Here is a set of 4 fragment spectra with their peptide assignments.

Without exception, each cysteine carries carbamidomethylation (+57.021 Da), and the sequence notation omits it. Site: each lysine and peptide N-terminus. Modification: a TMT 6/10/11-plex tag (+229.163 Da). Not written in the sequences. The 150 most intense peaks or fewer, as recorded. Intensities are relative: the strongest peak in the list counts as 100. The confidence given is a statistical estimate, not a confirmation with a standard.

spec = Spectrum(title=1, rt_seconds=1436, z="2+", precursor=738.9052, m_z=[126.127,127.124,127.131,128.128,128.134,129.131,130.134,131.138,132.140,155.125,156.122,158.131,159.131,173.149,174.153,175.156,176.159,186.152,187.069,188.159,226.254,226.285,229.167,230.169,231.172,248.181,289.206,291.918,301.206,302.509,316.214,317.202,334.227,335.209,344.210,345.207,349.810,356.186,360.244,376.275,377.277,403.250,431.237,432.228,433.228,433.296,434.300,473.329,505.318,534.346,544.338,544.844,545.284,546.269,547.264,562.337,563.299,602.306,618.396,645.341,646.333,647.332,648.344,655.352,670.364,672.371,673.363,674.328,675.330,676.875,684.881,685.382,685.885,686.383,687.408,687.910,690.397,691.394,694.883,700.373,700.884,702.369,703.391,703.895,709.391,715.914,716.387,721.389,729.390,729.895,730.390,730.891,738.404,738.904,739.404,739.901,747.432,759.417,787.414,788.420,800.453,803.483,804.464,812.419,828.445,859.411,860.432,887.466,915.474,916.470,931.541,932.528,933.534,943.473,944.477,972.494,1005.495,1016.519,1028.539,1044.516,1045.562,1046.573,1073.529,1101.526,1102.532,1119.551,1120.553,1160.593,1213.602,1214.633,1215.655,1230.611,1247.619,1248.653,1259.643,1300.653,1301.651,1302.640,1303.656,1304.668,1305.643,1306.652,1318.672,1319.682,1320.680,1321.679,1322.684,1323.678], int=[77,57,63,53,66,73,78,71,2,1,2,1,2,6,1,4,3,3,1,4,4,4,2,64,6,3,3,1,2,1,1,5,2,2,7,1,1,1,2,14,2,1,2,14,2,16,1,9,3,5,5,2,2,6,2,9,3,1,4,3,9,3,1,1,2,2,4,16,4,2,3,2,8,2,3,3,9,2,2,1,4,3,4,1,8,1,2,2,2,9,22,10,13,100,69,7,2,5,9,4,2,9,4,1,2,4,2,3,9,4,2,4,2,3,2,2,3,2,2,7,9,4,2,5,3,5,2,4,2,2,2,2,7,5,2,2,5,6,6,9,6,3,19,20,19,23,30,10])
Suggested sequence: NSNGQELEK - 0.90
PTMs: only the fixed ones | Calculated mass: 1475.7986 Da | Intensity explained: 63% | Bond coverage: 8 of 8
Fragment matches:
126.127	reporter
127.124	reporter
127.131	reporter
128.128	reporter
128.134	reporter
129.131	reporter
130.134	reporter
131.138	reporter
132.140	reporter M+1
230.169	intact tag
231.172	intact tag M+1
316.214	a1
344.210	b1
376.275	y1
377.277	y1 M+1
403.250	a2
431.237	b2
505.318	y2
545.284	b3
602.306	b4
618.396	y3
729.895	prec-18(2+)
730.390	prec-17(2+)
730.891	prec-17(2+) M+1
738.904	prec(2+)
739.404	prec(2+) M+1
739.901	prec(2+) M+2
747.432	y4
859.411	b6
915.474	y6-17
916.470	y6-17 M+1
932.528	y6
933.534	y6 M+1
972.494	b7
1028.539	y7-18
1073.529	a8
1101.526	b8
1102.532	b8 M+1

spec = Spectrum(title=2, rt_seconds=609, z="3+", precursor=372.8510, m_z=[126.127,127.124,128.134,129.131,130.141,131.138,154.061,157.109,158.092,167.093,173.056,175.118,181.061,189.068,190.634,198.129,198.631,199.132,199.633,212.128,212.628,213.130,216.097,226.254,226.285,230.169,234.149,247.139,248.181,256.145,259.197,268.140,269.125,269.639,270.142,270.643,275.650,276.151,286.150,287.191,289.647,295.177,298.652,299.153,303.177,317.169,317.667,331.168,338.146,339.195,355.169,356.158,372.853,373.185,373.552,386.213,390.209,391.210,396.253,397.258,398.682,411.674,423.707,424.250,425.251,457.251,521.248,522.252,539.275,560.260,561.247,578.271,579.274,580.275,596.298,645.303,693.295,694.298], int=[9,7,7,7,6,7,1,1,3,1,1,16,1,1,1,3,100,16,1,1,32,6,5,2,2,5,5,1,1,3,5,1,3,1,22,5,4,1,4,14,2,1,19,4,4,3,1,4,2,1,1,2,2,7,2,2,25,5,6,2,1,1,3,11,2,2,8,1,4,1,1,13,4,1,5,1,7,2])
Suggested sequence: GHDGMSQR - 0.99
PTMs: only the fixed ones | Calculated mass: 1115.5345 Da | Intensity explained: 62% | Bond coverage: 7 of 7
Fragment matches:
126.127	reporter
127.124	reporter
128.134	reporter
129.131	reporter
130.141	reporter
131.138	reporter
157.109	y1-18
158.092	y1-17
173.056	internal DG
175.118	y1
189.068	internal GM
212.628	b2(2+)
213.130	b2(2+) M+1
216.097	internal SQ
230.169	intact tag
259.197	a1
270.142	b3(2+)
270.643	b3(2+) M+1
286.150	y2-17
287.191	b1
289.647	b4-18(2+)
298.652	b4(2+)
299.153	b4(2+) M+1
303.177	y2
338.146	y6-18(2+)
355.169	b5-18(2+)
372.853	prec(3+)
390.209	y3
391.210	y3 M+1
396.253	a2
397.258	a2 M+1
398.682	b6-18(2+)
424.250	b2
425.251	b2 M+1
521.248	y4
522.252	y4 M+1
539.275	b3
560.260	y5-18
561.247	y5-17
578.271	y5
579.274	y5 M+1
580.275	y5 M+2
596.298	b4
693.295	y6
694.298	y6 M+1

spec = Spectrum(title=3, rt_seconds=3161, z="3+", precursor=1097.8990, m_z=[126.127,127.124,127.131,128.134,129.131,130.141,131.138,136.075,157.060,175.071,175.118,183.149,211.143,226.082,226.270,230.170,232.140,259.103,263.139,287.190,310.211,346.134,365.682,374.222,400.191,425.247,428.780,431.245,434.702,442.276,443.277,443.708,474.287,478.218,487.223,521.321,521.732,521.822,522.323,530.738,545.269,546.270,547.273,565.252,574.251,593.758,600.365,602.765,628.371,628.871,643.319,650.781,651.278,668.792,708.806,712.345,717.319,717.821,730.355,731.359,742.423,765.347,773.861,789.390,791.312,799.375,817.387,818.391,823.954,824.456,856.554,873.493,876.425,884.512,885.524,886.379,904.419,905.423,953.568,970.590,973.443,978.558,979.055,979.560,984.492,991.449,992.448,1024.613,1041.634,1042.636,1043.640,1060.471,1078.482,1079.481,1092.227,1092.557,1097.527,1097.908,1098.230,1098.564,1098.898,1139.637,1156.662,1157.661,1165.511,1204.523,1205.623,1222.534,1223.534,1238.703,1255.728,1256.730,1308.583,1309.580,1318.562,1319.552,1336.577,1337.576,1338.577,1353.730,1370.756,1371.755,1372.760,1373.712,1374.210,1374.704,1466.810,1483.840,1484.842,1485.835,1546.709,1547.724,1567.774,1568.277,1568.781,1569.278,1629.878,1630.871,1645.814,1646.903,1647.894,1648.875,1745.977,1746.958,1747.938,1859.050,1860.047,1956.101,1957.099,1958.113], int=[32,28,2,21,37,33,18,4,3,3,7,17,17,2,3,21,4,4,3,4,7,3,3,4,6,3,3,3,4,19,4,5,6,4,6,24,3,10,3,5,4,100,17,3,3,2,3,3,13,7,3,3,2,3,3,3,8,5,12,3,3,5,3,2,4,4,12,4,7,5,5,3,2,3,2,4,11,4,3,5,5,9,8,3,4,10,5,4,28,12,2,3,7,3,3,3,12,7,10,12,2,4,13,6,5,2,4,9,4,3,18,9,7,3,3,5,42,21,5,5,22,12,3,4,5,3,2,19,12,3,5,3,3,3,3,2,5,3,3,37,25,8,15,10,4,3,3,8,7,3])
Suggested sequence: GSGDPSSSSSSGNPLVYLDVDANGKPLGR - 0.99
PTMs: only the fixed ones | Calculated mass: 3290.6785 Da | Intensity explained: 84% | Bond coverage: 26 of 28
Fragment matches:
126.127	reporter
127.124	reporter
127.131	reporter
128.134	reporter
129.131	reporter
130.141	reporter
131.138	reporter
136.075	imm(Y)
157.060	internal SS-18
175.071	internal SS
175.118	y1
183.149	internal PL-28
211.143	internal PL
230.170	intact tag
232.140	y2
259.103	internal SGN
263.139	internal VY
287.190	b1
310.211	internal PLV
346.134	internal SSGN
374.222	b2
425.247	y4-17
428.780	y6(2+)
431.245	b3
442.276	y4
443.277	y4 M+1
521.321	y8(2+)
521.822	y8(2+) M+1
522.323	y8(2+) M+2
546.270	b4
547.273	b4 M+1
600.365	internal ANGK
628.371	y10(2+)
628.871	y10(2+) M+1
643.319	b5
712.345	b6-18
730.355	b6
731.359	b6 M+1
742.423	y12(2+)
789.390	a7
799.375	b7-18
817.387	b7
818.391	b7 M+1
823.954	y13(2+)
824.456	y13(2+) M+1
856.554	y6
873.493	y14(2+)
876.425	a8
904.419	b8
905.423	b8 M+1
953.568	y7-17
970.590	y7
973.443	b9-18
978.558	y16(2+)
979.055	y16(2+) M+1
979.560	y16(2+) M+2
991.449	b9
992.448	b9 M+1
1024.613	y8-17
1041.634	y8
1042.636	y8 M+1
1043.640	y8 M+2
1060.471	b10-18
1078.482	b10
1079.481	b10 M+1
1092.227	prec-17(3+)
1092.557	prec-17(3+) M+1
1139.637	y9-17
1156.662	y9
1157.661	y9 M+1
1165.511	b11
1204.523	b12-18
1222.534	b12
1223.534	b12 M+1
1238.703	y10-17
1255.728	y10
1256.730	y10 M+1
1308.583	a13
1309.580	a13 M+1
1318.562	b13-18
1319.552	b13-17
1336.577	b13
1337.576	b13 M+1
1338.577	b13 M+2
1353.730	y11-17
1370.756	y11
1371.755	y11 M+1
1372.760	y11 M+2
1373.712	y25(2+)
1374.210	y25(2+) M+1
1374.704	y25(2+) M+2
1466.810	y12-17
1483.840	y12
1484.842	y12 M+1
1485.835	y12 M+2
1546.709	b15
1547.724	b15 M+1
1629.878	y13-17
1630.871	y13-17 M+1
1646.903	y13
1647.894	y13 M+1
1745.977	y14
1859.050	y15
1860.047	y15 M+1
1956.101	y16
1957.099	y16 M+1
1958.113	y16 M+2

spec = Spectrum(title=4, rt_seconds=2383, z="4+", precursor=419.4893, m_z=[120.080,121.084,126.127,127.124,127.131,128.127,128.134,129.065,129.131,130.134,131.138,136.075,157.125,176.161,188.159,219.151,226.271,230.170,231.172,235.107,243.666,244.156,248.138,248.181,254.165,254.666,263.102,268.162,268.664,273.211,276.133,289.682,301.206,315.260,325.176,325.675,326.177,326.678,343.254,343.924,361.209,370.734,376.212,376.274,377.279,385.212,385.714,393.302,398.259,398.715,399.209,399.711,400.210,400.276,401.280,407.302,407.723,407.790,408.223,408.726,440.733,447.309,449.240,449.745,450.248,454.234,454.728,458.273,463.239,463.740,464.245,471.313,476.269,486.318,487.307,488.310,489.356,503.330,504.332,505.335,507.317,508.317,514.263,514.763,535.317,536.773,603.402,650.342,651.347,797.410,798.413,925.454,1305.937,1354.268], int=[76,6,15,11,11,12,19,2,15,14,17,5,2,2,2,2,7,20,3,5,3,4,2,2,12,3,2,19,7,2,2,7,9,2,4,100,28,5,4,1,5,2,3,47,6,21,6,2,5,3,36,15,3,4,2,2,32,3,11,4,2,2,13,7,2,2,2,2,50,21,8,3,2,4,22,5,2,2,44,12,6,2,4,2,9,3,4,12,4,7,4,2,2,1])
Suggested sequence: APHDFQFVQK - 0.99
PTMs: only the fixed ones | Calculated mass: 1673.9295 Da | Intensity explained: 78% | Bond coverage: 9 of 9
Fragment matches:
120.080	imm(F)
121.084	imm(F) M+1
126.127	reporter
127.124	reporter
127.131	reporter
128.127	reporter
128.134	reporter
129.131	reporter
130.134	reporter
131.138	reporter
230.170	intact tag
231.172	intact tag M+1
235.107	internal DF-28
244.156	y2-17(2+)
248.138	internal FQ-28
263.102	internal DF
268.162	b3(2+)
268.664	b3(2+) M+1
273.211	a1
276.133	internal FQ
301.206	b1
325.675	b4(2+)
326.177	b4(2+) M+1
326.678	b4(2+) M+2
376.274	y1
377.279	y1 M+1
398.259	b2
399.209	b5(2+)
399.711	b5(2+) M+1
400.210	b5(2+) M+2
454.234	b6-18(2+)
454.728	b6-17(2+)
463.239	b6(2+)
463.740	b6(2+) M+1
464.245	b6(2+) M+2
486.318	y2-18
487.307	y2-17
488.310	y2-17 M+1
504.332	y2
505.335	y2 M+1
507.317	a3
508.317	a3 M+1
535.317	b3
536.773	b7(2+)
603.402	y3
650.342	b4
651.347	b4 M+1
797.410	b5
798.413	b5 M+1

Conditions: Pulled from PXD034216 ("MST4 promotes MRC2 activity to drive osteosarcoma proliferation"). Sample organism: Homo sapiens. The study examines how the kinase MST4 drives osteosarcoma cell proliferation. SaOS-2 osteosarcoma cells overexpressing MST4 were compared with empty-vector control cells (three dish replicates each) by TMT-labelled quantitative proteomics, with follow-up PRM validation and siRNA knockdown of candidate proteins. The sample: strain: SaOS-2; material: osteosarcoma cells; tmt mix: MST4 overexpression and empty vector control, three replicates each. Protease for the digest: trypsin. MS2 spectra: HCD, acquired on Orbitrap Fusion.